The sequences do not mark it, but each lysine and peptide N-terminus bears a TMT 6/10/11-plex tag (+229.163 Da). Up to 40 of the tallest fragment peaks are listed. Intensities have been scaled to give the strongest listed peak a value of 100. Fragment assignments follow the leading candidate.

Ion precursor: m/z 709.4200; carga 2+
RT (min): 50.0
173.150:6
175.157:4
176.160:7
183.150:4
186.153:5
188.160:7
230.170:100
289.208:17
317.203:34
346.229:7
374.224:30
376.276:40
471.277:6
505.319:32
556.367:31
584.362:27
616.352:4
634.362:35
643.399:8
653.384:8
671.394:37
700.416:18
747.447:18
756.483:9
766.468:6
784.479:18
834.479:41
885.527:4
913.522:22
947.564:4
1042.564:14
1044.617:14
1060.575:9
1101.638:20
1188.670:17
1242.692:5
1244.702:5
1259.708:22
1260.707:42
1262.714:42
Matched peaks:
- whole tag, 230.170
- a1, 289.208
- b1, 317.203
- a2, 346.229
- b2, 374.224
- y1, 376.276
- b3, 471.277
- y2, 505.319
- a4, 556.367
- b4, 584.362
- y3-H2O, 616.352
- y3, 634.362
- a5, 643.399
- b5-H2O, 653.384
- b5, 671.394
- p-H2O++, 700.416
- y4, 747.447
- a6, 756.483
- b6-H2O, 766.468
- b6, 784.479
- y5, 834.479
- a7, 885.527
- b7, 913.522
- y6, 947.564
- b8, 1042.564
- y7, 1044.617
- y8, 1101.638
Peptide: SGPISIEEK
Est. probability: 99%
Modified residues: only the fixed ones; Precursor mass error: +1.7 ppm; Matched intensity: 78%; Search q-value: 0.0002; From protein: Microtubule-associated protein futsch (futsch, Q9W596); Protein's organism: Drosophila melanogaster; Measured neutral mass: 1416.825 Da; Order taken from the database: none

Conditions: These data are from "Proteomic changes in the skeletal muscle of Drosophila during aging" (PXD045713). The sample material stems from Drosophila melanogaster. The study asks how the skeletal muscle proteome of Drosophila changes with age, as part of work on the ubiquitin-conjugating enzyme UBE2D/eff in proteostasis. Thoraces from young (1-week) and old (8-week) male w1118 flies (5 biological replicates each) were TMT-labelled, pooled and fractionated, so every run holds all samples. The sample: run type: fraction series; strain: w1118; material: thorax (skeletal muscle), male; mixed conditions: age 1 week and 8 weeks; fraction: 13. Digestion of the proteins employed trypsin. Acquired on Orbitrap Fusion with HCD.